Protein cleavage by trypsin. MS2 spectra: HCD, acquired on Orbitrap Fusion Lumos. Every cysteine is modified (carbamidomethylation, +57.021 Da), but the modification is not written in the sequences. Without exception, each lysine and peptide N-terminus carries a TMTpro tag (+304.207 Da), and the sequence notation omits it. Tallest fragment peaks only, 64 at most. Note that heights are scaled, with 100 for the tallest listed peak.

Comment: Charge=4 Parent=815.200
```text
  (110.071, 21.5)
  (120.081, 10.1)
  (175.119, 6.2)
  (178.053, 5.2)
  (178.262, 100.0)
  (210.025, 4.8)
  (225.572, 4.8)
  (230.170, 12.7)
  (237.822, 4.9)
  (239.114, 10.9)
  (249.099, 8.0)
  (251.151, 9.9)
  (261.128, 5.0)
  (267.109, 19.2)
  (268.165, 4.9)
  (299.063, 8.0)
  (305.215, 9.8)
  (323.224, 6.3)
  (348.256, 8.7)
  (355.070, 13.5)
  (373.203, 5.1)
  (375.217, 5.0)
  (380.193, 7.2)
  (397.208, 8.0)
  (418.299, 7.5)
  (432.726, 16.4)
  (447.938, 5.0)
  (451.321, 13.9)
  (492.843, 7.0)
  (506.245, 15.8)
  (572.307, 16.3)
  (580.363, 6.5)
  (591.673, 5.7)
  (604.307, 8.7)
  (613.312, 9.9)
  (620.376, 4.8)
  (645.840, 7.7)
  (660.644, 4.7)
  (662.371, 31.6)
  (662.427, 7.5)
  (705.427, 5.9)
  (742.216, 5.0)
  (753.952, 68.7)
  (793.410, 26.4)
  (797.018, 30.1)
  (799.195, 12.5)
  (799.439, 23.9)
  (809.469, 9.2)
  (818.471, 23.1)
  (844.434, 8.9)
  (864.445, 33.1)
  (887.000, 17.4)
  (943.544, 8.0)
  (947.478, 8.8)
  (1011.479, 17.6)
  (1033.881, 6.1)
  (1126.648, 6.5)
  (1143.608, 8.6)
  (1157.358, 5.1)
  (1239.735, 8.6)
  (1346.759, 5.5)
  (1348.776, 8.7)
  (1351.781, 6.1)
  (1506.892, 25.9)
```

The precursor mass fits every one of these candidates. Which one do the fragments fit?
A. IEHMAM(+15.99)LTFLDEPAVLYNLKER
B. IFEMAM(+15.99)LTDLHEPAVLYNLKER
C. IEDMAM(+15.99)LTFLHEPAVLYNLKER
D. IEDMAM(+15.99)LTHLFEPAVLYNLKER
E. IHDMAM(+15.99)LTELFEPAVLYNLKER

C, i.e. IEDMAM(+15.99)LTFLHEPAVLYNLKER.

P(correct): 0.99
Fragment assignments: 753.952 -> y10^2+ | 864.445 -> b5 | 662.371 -> b3 | 793.410 -> b4 | 1506.892 -> y10 | 799.439 -> prec-CH4SO^4+ M+1 | 818.471 -> y11^2+ | 110.071 -> imm H | 267.109 -> HE internal | 1011.479 -> b6 | 887.000 -> y12^2+ | 799.195 -> prec-CH4SO^4+ | 239.114 -> HE-CO internal | 120.081 -> imm F | 251.151 -> LH internal | 305.215 -> tag ion | 809.469 -> y11-H2O^2+ | 947.478 -> b6-CH4SO | 1239.735 -> y7 | 943.544 -> y13^2+ | 397.208 -> EPAV internal | 249.099 -> HE-H2O internal | 418.299 -> b1 | 380.193 -> LHE internal | 1126.648 -> y6 | 175.119 -> y1 | 705.427 -> y9^2+ | 591.673 -> y12^3+ | 261.128 -> M(+15.99)L internal | 268.165 -> PAV internal | 620.376 -> y7^2+